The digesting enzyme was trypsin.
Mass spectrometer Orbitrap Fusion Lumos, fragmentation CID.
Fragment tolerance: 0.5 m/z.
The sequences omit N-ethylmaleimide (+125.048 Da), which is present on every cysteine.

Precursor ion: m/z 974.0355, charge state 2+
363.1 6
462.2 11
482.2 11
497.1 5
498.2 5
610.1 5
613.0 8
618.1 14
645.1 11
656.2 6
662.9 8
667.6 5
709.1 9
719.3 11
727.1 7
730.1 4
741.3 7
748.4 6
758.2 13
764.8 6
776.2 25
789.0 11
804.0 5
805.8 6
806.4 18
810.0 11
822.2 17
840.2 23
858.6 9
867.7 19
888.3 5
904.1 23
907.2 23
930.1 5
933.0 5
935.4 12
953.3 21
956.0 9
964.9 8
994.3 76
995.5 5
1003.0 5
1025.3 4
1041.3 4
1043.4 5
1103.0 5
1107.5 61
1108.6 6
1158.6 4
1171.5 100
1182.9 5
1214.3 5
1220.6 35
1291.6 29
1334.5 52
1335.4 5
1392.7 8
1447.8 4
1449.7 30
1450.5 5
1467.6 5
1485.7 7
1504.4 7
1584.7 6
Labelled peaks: 363.1 [y(3) +TDK], 462.2 [y(4) +V], 618.1 [y(6) +GV], 719.3 [y(7) +T], 806.4 [y(8) +S], 907.2 [y(9) +T], 994.3 [y(10) +S], 1107.5 [y(11) +I], 1220.6 [y(12) +I], 1291.6 [y(13) +A], 1392.7 [y(14) +T], 1449.7 [y(15) +G], 656.2 [b(7)], 840.2 [b(9) +AI], 953.3 [b(10) +I], 1485.7 [b(16)], 1584.7 [b(17) +V], 709.1 [b(8)-H2O], 935.4 [b(10)-H2O], 1467.6 [b(16)-H2O], 964.9 [precursor-H2O++], 995.5 [y(10) isotope], 1108.6 [y(11) isotope], 1450.5 [y(15) isotope]
Proposed peptide: VLN[+0.9840]GLGTAIISTSTGVVTDK (good, 90%)
Elemental formula: C84H147N21O31
Monoisotopic mass: 1946.0572 Da
Error: -0.4 ppm
Intensity explained: 49%
Cleavages seen: 12 of 19
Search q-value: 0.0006
Measured neutral mass: 1946.056 Da